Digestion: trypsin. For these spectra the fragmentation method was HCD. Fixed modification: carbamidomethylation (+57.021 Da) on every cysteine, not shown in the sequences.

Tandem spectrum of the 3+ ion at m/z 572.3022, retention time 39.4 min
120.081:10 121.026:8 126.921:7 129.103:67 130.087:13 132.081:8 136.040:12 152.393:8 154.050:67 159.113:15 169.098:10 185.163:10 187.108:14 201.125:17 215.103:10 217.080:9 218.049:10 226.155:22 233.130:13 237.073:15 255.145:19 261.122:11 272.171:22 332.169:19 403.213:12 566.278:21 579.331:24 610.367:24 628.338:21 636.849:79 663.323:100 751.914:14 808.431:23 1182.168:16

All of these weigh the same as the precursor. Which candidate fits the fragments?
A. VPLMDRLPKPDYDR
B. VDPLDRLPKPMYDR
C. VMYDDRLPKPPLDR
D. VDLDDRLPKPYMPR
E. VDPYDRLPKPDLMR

Answer: D

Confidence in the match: 99%
Ion assignments:
| m/z | ion |
|---|---|
| 272.17 | y2 |
| 403.21 | y3 |
| 566.28 | y4 |
| 663.32 | y5 |
| 332.17 | y5²⁺ |
| 579.33 | y9²⁺ |
| 636.85 | y10²⁺ |
| 808.43 | y13²⁺ |
| 215.10 | b2 |
| 255.15 | y2-NH3 |
| 628.34 | y10-NH3²⁺ |
| 187.11 | a2 |
| 226.16 | int. PK |
| 233.13 | int. PY-CO |
| 261.12 | int. PY |